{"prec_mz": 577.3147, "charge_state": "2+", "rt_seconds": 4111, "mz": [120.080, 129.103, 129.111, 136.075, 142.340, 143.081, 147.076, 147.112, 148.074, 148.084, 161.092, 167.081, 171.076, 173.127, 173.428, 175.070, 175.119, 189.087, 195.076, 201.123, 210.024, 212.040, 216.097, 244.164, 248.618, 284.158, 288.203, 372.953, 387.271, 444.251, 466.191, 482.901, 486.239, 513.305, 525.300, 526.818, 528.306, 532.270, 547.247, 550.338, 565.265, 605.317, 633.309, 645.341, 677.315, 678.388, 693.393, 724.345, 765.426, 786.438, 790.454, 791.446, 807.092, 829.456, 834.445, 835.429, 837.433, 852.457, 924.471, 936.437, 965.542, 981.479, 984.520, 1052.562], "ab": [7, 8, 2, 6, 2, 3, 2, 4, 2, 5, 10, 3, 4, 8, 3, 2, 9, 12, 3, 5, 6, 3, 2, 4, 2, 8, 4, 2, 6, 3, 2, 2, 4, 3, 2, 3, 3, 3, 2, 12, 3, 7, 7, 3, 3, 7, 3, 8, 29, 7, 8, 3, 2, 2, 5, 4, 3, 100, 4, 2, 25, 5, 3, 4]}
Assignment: TSISSQYVIR
Posterior probability: 0.99
Chemical formula: C50H84N14O17
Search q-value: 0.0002
Species: Homo sapiens
Precursor neutral mass: 1152.615 Da
Order not fixed by the main ion series: none
Assigned peaks: imm(Y) at 136.075, int(SS-CO) at 147.076, a2 at 161.092, b2-H2O at 171.076, int(SI-CO) at 173.127, int(SS) at 175.070, y1 at 175.119, b2 at 189.087, int(SI) at 201.123, int(SQ) at 216.097, b3-H2O at 284.158, y2 at 288.203, y3 at 387.271, int(SSQY) at 466.191, y4 at 550.338, y5 at 678.388, y6 at 765.426, y7-H2O at 834.445, y7-NH3 at 835.429, y7 at 852.457, y8 at 965.542, y9 at 1052.562

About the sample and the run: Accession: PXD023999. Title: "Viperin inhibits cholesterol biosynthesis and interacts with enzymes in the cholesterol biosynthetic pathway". The sample under study is from Homo sapiens. The sample: strain: HEK293T; material: cells; genotype: 3x-FLAG empty vector; treatment: anti-FLAG pull-down; extract: anti-FLAG immunoprecipitation. Proteolytic enzyme: trypsin. Instrument: Orbitrap Fusion (fragmentation by HCD).